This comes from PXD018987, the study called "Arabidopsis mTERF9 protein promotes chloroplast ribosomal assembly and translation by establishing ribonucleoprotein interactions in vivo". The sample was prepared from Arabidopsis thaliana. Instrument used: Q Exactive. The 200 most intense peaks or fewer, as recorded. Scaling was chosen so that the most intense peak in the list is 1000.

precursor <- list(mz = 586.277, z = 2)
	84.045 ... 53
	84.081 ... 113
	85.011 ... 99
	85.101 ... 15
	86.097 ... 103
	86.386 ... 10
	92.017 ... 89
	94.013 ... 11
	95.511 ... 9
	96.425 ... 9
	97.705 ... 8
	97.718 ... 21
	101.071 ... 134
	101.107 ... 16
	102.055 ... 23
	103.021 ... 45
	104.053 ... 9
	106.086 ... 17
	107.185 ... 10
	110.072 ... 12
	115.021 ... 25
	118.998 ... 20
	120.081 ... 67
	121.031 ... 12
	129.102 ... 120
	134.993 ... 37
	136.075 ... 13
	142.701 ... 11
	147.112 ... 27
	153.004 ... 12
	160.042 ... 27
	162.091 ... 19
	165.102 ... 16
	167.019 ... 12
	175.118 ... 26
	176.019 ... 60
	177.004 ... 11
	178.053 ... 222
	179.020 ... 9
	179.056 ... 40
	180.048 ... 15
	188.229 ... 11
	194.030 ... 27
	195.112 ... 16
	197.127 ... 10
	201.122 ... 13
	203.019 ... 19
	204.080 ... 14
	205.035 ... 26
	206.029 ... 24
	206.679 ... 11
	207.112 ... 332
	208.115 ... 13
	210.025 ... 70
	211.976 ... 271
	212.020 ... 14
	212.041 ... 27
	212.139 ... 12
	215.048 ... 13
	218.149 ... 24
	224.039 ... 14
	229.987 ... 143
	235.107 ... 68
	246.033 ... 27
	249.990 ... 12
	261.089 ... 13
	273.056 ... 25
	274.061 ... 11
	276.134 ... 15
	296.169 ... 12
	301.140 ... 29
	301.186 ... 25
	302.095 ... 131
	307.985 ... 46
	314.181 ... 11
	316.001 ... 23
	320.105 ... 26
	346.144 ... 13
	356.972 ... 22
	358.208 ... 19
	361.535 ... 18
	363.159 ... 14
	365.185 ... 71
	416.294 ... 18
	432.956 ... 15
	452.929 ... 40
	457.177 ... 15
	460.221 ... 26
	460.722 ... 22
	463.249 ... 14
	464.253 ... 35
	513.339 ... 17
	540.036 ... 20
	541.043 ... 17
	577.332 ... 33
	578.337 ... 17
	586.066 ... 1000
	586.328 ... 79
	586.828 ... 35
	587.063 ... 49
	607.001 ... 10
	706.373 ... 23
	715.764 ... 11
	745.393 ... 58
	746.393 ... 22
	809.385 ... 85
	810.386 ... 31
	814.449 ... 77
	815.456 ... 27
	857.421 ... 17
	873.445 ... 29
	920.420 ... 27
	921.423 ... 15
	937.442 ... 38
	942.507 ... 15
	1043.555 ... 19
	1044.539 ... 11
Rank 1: SFQCELVM(ox)AK
Probability: 99%
Modifications: oxidation on M8
Monoisotopic mass: 1170.5413 Da
Matched intensity: 32%
Bonds covered: 8 of 9
Protein: Ribulose bisphosphate carboxylase/oxygenase activase, chloroplastic (RCA, P10896)
Taxon: Arabidopsis thaliana
Order not shown by the fragments: S1-F2
Peaks accounted for:
207.112	a2
101.071	Imm-Q
129.102	y1-H2O
84.081	Imm-K-NH3
86.097	Imm-L/I
809.385	y7
365.185	y3
235.107	b2
120.081	Imm-F
745.393	y7-CH4SO
84.045	Imm-E-H2O
937.442	y8
464.253	y4
577.332	y5
810.386	y7 isotope
873.445	y8-CH4SO
147.112	y1
920.420	y8-NH3
460.221	y8-H2O^2
301.186	y3-CH4SO
218.149	y2
102.055	Imm-E
706.373	y6
746.393	y7-CH4SO isotope
460.722	y8-H2O^2 isotope
578.337	y5 isotope
513.339	y5-CH4SO
101.107	Imm-K
921.423	y8-NH3 isotope
363.159	b3
208.115	a2 isotope
346.144	b3-NH3
201.122	y2-NH3
104.053	Imm-M